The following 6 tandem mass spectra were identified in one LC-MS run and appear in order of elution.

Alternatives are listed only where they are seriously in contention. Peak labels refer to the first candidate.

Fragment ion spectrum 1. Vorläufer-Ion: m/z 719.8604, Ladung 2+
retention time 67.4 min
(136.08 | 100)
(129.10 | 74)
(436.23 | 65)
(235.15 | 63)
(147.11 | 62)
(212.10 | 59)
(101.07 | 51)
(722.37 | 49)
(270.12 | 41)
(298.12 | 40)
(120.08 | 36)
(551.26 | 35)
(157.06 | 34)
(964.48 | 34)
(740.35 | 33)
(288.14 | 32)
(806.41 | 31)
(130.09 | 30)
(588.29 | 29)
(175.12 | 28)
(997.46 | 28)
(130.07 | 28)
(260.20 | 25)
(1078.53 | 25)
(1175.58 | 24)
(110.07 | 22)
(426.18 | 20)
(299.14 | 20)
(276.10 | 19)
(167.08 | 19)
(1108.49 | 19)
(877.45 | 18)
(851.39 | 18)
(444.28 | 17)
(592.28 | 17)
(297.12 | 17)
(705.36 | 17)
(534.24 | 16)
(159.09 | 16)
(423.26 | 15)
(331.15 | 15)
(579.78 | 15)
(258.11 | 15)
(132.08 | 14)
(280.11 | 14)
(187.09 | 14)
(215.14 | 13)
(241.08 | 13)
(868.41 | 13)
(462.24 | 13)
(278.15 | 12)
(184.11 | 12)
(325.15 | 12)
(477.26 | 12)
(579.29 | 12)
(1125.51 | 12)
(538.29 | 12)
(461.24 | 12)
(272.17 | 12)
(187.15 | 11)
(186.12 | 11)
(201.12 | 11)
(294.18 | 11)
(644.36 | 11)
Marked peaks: y(1) +K (147.11) | y(2) +M (278.15) | y(5) +DQA (592.28) | y(6) +I (705.36) | y(7) +T (806.41) | y(8) +A (877.45) | y(9) +S (964.48) | y(10) +N (1078.53) | y(11) +P (1175.58) | y(11)²⁺ (588.29) | y(1)-H2O (129.10) | y(1)-NH3 (130.09) | y(11)-H2O²⁺ (579.29) | y(11)-NH3²⁺ (579.78) | a(2) (235.15) | internal PNS (299.14) | internal QAM (331.15) | imm. Q (101.07) | imm. Y (136.08)
Rank 1: YVPNSATIDQAMK as its M+1 isotope
Conf.: confident
PTMs: none
Elemental formula: C62H100N16O21S
Theoretical neutral mass: 1436.6970 Da
Explained intensity: 40%
Taxon: Candida albicans

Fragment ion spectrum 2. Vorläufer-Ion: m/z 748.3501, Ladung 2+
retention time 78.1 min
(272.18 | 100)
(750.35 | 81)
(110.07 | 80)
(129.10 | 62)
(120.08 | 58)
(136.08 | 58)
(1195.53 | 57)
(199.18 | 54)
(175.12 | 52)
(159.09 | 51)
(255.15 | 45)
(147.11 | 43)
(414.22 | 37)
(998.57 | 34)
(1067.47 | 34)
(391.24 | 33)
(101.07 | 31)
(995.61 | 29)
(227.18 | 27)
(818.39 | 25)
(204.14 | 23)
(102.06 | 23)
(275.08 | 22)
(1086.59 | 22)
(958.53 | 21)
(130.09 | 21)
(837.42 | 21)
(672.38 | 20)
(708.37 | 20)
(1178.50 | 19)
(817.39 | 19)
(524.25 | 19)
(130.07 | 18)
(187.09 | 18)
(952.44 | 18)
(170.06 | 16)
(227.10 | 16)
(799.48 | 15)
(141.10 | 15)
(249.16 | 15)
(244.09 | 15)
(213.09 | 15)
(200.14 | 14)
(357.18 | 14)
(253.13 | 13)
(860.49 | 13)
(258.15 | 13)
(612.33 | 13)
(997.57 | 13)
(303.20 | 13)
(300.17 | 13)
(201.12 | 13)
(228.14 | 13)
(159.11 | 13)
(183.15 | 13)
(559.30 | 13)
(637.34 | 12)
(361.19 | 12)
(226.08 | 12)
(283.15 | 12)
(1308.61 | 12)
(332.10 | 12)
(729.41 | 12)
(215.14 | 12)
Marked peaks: y(1) +R (175.12) | y(3) +GE (361.19) | y(4) +Y (524.25) | y(5) +L (637.34) | y(6) +A (708.37) | y(7) +E (837.42) | y(8) +D (952.44) | y(9) +D (1067.47) | y(10) +Q (1195.53) | y(11) +I (1308.61) | b(2) +WI (300.17) | y(10)-NH3 (1178.50) | a(2) (272.18) | internal IQD (357.18) | imm. Q (101.07) | imm. E (102.06) | imm. Y (136.08) | imm. W (159.09)
Rank 1: WIQDDEALYGER as its M+1 isotope
Conf.: confident
PTMs: none
Elemental formula: C66H95N17O23
Theoretical neutral mass: 1493.6787 Da
Explained intensity: 34%
Taxon: Candida albicans

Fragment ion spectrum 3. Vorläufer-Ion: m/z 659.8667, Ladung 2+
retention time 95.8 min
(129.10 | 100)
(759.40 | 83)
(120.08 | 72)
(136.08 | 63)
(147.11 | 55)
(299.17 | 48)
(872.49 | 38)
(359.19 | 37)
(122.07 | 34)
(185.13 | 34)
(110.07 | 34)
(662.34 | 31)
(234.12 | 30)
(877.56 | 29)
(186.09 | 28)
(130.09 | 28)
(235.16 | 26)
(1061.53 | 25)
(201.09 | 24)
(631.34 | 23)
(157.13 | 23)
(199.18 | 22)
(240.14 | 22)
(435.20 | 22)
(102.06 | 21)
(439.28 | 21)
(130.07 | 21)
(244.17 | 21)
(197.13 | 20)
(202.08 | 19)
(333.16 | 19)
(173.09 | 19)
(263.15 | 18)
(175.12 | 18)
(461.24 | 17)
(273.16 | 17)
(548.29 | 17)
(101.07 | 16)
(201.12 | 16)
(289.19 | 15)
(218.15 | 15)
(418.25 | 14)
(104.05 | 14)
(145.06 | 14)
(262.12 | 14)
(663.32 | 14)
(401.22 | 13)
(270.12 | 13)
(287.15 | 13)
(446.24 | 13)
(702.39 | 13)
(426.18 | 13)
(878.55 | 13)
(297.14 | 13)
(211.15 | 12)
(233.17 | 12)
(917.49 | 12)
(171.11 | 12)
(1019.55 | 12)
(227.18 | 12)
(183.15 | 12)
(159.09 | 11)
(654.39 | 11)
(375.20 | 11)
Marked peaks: y(1) +K (147.11) | y(2) +A (218.15) | y(3) +A (289.19) | y(5) +GD (461.24) | y(7) +GL (631.34) | y(8) +A (702.39) | y(9) +G (759.40) | y(10) +L (872.49) | y(11) +F (1019.55) | b(2) +IA (185.13) | b(3) +N (299.17) | b(4) +F (446.24) | y(1)-H2O (129.10) | y(1)-NH3 (130.09) | y(2)-NH3 (201.12) | a(2) (157.13) | a(4) (418.25) | internal GAG (186.09) | internal ANF (333.16) | internal NFL (375.20) | imm. F (120.08)
Rank 1: IANFLGAGLGDAAK as its M+1 isotope
Conf.: confident
PTMs: none
Elemental formula: C59H96N16O18
Theoretical neutral mass: 1316.7089 Da
Explained intensity: 44%
Taxon: Candida albicans

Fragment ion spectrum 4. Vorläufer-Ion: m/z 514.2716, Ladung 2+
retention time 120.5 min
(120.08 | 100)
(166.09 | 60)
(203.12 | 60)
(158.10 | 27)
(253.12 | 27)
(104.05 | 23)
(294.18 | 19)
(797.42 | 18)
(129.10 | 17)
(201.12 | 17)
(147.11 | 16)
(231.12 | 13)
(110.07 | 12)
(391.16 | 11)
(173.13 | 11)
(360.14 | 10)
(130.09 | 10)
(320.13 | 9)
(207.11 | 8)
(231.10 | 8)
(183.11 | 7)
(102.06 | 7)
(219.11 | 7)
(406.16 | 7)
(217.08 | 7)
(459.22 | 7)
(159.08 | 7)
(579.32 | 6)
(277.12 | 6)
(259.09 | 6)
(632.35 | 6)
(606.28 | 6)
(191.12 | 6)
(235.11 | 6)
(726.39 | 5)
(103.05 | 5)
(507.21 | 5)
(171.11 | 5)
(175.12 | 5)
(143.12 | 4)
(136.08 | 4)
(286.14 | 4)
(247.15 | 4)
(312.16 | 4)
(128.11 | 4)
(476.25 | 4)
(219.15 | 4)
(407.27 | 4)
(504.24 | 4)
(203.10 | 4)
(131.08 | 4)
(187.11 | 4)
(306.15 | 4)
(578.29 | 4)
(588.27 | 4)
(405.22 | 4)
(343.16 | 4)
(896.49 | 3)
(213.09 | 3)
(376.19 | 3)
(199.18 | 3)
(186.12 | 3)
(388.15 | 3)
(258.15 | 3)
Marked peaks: y(1) +K (147.11) | y(2) +F (294.18) | y(3) +I (407.27) | y(5) +GD (579.32) | y(6) +F (726.39) | y(7) +A (797.42) | y(8) +V (896.49) | b(2) +MV (231.12) | y(1)-H2O (129.10) | y(1)-NH3 (130.09) | a(2) (203.12) | internal VA-CO (143.12) | internal VA (171.11) | internal AF-CO (191.12) | internal AF (219.11) | internal GDI (286.14) | internal FGD (320.13) | internal DIF (376.19) | internal AFGD (391.16) | imm. M (104.05) | imm. F (120.08)
Rank 1: MVAFGDIFK
Conf.: confident
PTMs: none
Elemental formula: C49H74N10O12S
Theoretical neutral mass: 1026.5208 Da
Precursor error: +7.6 ppm
Explained intensity: 50%
Taxon: Candida albicans

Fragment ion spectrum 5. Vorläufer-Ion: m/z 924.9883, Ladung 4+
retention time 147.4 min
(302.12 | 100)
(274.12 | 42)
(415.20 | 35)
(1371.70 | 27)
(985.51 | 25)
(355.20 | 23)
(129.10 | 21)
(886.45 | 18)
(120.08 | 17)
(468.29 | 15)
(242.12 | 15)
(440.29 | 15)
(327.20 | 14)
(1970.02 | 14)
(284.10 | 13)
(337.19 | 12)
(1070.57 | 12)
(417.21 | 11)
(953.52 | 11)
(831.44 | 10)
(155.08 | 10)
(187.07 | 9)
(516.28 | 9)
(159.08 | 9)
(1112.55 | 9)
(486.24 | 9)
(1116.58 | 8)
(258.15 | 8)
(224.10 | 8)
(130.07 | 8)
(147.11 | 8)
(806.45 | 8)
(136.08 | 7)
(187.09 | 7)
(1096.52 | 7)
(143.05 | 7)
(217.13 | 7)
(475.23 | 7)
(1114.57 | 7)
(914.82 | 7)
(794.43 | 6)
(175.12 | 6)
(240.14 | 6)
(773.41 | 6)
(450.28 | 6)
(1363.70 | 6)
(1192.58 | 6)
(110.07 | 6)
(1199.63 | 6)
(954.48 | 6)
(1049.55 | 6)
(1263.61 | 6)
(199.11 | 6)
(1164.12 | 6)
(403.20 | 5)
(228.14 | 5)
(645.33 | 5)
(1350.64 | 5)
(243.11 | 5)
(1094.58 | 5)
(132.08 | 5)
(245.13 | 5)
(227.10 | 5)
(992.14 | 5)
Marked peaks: y(1) +R (175.12) | y(4) +GNE (475.23) | y(7) +KVE (831.44) | y(11) (1350.64) | y(17) (1970.02) | y(17)²⁺ (985.51) | y(18)²⁺ +K (1049.55) | y(24)²⁺ (1371.70) | y(24)³⁺ (914.82) | y(29)³⁺ (1070.57) | b(2) +DW (302.12) | b(3) +I (415.20) | b(4) +A (486.24) | b(9) (953.52) | b(2)-H2O (284.10) | a(2) (274.12) | internal PG (155.08) | internal EG-CO (159.08) | internal EG (187.07) | internal PT (199.11) | internal PGS-H2O (224.10) | internal VQ (228.14) | internal EK-H2O (240.14) | internal PGS (242.12) | internal EK (258.15) | internal VVQ (327.20) | internal EKP-H2O (337.19) | internal EKP (355.20) | internal PTFA (417.21) | internal PGSIL (468.29) | internal PTFAV (516.28) | internal PTFAVE (645.33) | imm. F (120.08)
Rank 1: DWIAPGSILPTFAVEKPPVVQVQEFDKVEGNER as its M+2 isotope
Conf.: probable
PTMs: none
Elemental formula: C169H260N42O51
Theoretical neutral mass: 3693.9043 Da
Explained intensity: 69%
Taxon: Candida albicans

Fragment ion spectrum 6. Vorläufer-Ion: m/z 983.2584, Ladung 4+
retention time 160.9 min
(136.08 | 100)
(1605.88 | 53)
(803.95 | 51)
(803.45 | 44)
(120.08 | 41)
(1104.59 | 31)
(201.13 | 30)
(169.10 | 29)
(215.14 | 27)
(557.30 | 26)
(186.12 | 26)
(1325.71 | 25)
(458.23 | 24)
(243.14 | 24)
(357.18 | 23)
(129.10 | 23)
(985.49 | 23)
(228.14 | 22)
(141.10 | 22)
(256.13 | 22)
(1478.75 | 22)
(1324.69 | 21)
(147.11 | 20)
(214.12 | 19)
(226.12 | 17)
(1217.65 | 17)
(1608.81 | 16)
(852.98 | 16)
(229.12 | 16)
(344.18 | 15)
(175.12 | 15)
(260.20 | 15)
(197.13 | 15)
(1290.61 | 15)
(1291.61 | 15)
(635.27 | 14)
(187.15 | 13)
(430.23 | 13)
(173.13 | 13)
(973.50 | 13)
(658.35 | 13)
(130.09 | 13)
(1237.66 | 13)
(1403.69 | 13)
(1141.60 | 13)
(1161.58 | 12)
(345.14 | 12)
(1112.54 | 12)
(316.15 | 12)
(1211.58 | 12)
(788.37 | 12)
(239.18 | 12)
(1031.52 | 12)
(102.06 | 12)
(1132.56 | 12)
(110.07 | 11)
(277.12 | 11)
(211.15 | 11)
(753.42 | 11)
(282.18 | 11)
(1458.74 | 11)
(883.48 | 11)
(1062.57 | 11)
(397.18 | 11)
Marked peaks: y(1) +K (147.11) | y(2) +L (260.20) | y(3)²⁺ +L (187.15) | y(10) (1237.66) | y(14) (1605.88) | y(14)²⁺ (803.45) | y(15)²⁺ +V (852.98) | y(20)²⁺ (1141.60) | y(26)²⁺ (1458.74) | b(4) (345.14) | b(5) +L (458.23) | b(6) +V (557.30) | b(7) +T (658.35) | y(1)-H2O (129.10) | y(1)-NH3 (130.09) | b(8)-H2O (753.42) | a(5) (430.23) | internal PAS (256.13) | internal LPA (282.18) | internal SDL (316.15) | internal TIE (344.18) | internal PASSYE (635.27) | imm. E (102.06) | imm. F (120.08) | imm. Y (136.08) | y(14)²⁺ 13C (803.95)
Rank 1: AASDLVTIELPASSYEGYN[+0.9840]LEVPALSFETEKETLLK as its M+1 isotope
Conf.: probable
PTMs: deamidation on N19
Elemental formula: C177H278N38O62
Theoretical neutral mass: 3927.9769 Da
Explained intensity: 48%
Taxon: Candida albicans

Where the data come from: Organism of origin: Candida albicans. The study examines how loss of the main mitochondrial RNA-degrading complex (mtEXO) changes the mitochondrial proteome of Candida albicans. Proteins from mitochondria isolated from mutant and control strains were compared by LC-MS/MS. Recorded for this sample: material: isolated mitochondria; extract: FASP trypsin digest. The digesting enzyme was trypsin. Fragmentation was carried out by HCD, with LTQ Orbitrap Elite as the instrument.